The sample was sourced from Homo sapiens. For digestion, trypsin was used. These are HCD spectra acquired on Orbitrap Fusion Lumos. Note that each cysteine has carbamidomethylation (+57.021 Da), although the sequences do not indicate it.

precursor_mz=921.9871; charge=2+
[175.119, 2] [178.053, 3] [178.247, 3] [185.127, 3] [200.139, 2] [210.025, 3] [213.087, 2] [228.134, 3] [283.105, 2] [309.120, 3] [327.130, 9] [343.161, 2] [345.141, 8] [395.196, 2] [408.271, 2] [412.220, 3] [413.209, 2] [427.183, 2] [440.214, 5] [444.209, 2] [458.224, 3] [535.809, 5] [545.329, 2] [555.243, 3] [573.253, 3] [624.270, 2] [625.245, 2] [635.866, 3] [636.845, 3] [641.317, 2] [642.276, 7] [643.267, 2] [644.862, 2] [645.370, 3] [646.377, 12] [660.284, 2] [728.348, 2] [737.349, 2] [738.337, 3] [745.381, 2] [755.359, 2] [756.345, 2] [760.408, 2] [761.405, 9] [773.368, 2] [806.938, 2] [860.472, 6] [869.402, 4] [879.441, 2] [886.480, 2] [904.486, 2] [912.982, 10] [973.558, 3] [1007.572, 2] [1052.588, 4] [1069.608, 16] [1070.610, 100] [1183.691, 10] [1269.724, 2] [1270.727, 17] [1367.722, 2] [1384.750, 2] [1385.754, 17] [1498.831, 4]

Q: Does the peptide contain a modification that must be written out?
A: Yes. To be listed: a heavy SILAC label on K15 and a heavy SILAC label on R16.

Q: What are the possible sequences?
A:
1. ETNLDSLPLVDTHSK(+8)R(+10), 0.99

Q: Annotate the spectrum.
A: 1070.610 y9, 1270.727 y11, 1385.754 y12, 646.377 y5, 1183.691 y10, 912.982 precursor-18(2+), 327.130 b3-18, 761.405 y6, 345.141 b3, 642.276 b6-18, 860.472 y7, 440.214 b4-18, 535.809 y9(2+), 1498.831 y13, 635.866 y11(2+), 573.253 b5, 458.224 b4, 185.127 y1, 555.243 b5-18, 973.558 y8, 228.134 internal-NL, 660.284 b6, 755.359 b7-18, 806.938 y14(2+), 408.271 y3, 343.161 internal-NLD, 756.345 b7-17, 773.368 b7, 444.209 internal-TNLD, 545.329 y4, 213.087 b2-18, 200.139 internal-NL-28